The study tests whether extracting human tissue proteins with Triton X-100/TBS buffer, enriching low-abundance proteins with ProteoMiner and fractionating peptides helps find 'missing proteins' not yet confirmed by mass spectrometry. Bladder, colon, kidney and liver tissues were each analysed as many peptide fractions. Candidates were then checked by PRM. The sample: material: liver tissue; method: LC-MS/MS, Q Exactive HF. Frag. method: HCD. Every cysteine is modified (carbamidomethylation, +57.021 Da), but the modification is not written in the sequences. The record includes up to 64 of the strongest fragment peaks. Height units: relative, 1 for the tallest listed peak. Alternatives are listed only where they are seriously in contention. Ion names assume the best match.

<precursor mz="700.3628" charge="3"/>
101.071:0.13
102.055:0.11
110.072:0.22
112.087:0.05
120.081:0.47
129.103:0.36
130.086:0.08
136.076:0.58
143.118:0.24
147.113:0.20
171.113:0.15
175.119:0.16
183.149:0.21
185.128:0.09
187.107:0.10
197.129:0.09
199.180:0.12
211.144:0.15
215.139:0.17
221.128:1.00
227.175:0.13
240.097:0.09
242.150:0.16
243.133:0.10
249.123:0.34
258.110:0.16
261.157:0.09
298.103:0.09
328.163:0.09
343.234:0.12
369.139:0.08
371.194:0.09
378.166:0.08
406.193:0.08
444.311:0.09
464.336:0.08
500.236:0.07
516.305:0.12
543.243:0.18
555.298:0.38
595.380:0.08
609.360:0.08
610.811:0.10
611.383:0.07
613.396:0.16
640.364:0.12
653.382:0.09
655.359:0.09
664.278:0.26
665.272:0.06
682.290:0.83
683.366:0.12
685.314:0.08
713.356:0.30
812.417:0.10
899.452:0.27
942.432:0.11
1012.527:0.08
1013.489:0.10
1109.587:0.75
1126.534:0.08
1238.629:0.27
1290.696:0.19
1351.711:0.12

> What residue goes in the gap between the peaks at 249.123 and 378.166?
The spacing of 129.043 matches glutamate (E), whose residue mass is 129.043.

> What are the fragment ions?
102.06 [imm(E)]; 110.07 [imm(H)]; 112.09 [imm(R-NH3)]; 120.08 [imm(F)]; 143.12 [int(GI-CO)]; 171.11 [int(GI)]; 175.12 [y1]; 183.15 [int(PL-CO)]; 185.13 [int(AL)]; 187.11 [int(SV)]; 199.18 [int(LI-CO)]; 211.14 [int(PL)]; 215.14 [int(IE-CO)]; 221.13 [a2]; 227.18 [int(LI)]; 240.10 [int(EGA-H2O)]; 242.15 [int(GAL)]; 243.13 [int(IE)]; 249.12 [b2]; 258.11 [int(EGA)]; 371.19 [int(EGAL)]; 378.17 [b3]; 406.19 [y3]; 543.24 [y4]; 555.30 [y10²⁺]; 610.81 [y11-H2O²⁺]; 713.36 [y6]; 812.42 [y7]; 899.45 [y8]; 1012.53 [y9]; 1109.59 [y10]; 1238.63 [y11]; 1351.71 [y12]

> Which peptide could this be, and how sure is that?
TFEEGALIEPLSVGIHACR
Est. probability: 90%

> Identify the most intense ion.
The peak at m/z 221.128 is the ion a2, which here means the first 2 residues (TF), charge 1+, minus CO.

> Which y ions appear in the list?
y1, y3, y4, y6, y7, y8, y9, y10, y11 and y12.

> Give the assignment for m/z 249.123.
m/z 249.123 = b2; the first 2 residues (TF), charge 1+.

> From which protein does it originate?
Sorbitol dehydrogenase (SORD, Q00796), residues 148 to 166.